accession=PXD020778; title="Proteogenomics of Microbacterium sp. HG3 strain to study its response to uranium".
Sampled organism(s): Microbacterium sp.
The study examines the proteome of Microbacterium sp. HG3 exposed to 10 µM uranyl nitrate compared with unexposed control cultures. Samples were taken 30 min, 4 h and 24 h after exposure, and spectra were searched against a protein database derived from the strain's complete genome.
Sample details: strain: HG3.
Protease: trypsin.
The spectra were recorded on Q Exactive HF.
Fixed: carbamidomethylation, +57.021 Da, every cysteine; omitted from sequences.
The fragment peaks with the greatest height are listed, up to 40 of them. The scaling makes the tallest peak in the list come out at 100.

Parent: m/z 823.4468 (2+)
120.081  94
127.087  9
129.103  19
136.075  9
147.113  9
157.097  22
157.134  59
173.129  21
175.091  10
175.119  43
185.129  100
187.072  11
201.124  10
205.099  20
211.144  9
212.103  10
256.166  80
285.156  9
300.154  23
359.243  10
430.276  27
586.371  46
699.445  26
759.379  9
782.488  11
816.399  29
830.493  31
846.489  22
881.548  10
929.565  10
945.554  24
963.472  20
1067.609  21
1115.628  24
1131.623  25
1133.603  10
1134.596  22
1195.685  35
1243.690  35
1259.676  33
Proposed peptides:
1) ALAM[Oxidation]GADAVMLGVALAR (likely, 65%)
2) ALAMGADAVM[Oxidation]LGVALAR (unlikely, 20%)
The peaks do not settle the modification site.
Neutral mass: 1644.879 Da
Fragment ions (best match):
- y1, 175.119
- y3, 359.243
- y4, 430.276
- y6, 586.371
- y7, 699.445
- y8, 830.493
- y9, 929.565
- y11, 1115.628
- y13, 1243.690
- b2, 185.129
- b3, 256.166
- b9, 816.399
- a2, 157.134
- internal GV-CO, 129.103
- internal GV, 157.097
- internal AD, 187.072